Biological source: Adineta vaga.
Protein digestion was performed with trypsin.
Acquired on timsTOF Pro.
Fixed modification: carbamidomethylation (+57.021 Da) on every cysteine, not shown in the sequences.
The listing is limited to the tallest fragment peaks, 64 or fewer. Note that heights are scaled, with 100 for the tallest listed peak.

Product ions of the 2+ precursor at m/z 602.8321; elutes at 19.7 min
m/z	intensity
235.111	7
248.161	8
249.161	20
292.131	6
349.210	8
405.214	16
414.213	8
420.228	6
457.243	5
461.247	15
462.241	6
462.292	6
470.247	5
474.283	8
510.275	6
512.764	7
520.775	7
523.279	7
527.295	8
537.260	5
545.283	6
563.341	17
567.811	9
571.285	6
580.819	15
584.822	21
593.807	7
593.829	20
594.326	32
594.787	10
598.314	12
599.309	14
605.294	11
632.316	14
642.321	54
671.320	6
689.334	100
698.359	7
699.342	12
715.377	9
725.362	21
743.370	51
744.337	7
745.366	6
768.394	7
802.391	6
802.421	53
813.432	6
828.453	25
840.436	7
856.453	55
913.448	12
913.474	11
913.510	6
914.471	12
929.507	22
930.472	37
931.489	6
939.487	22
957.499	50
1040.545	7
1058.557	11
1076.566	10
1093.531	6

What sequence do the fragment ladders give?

Charge 2+ and m/z 602.8321 put the neutral mass of the precursor at 1203.650 Da.

Here is the y series, read from the C-terminus and starting from water plus a proton (19.018):
y2 248.161: +229.143 = a gap (could be K + T, in either order)
y3 349.210: +101.049 = T
y4 462.292: +113.082 = L/I
y5 563.341: +101.049 = T
Remainder from the last y ion to MH+: 641.32 = an open gap

From the N-terminus, the b series, with one proton (1.007) as its origin:
b 414.213: +413.206 = an open gap
b 527.295: +113.082 = L/I
b 642.321: +115.026 = D
b 743.370: +101.049 = T
b 856.453: +113.083 = L/I
b 957.499: +101.046 = T
b 1058.557: +101.058 = T
Difference between MH+ less water and the last b ion: 128.09 = K

Together the steps give [413.206]LDTLTTK, with each open stretch written as its mass. L is written for L/I.

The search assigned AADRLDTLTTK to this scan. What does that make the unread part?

413.206 = AADR (calculated 413.202)
Its calculated mass is 1203.646 Da, and the precursor gives 1203.650.

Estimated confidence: almost certain
Labelled peaks: {"y2": 248.16, "y3": 349.21, "b4": 414.21, "y4": 462.29, "b9-H2O++": 470.25, "y8++": 474.28, "b5-NH3": 510.28, "b10-H2O++": 520.78, "y9-NH3++": 523.28, "b5": 527.30, "y5": 563.34, "prec-H2O++": 593.83, "prec-NH3++": 594.33, "b6": 642.32, "a7": 715.38, "b7-H2O": 725.36, "b7": 743.37, "b8": 856.45, "a9": 929.51, "b9-H2O": 939.49, "b9": 957.50, "b10-H2O": 1040.55, "b10": 1058.56}
Probably mixed in: IYQIGGSNAQR [z=2] - b3 405.21, y6 632.32, y7 689.33, y8 802.42, y9 930.47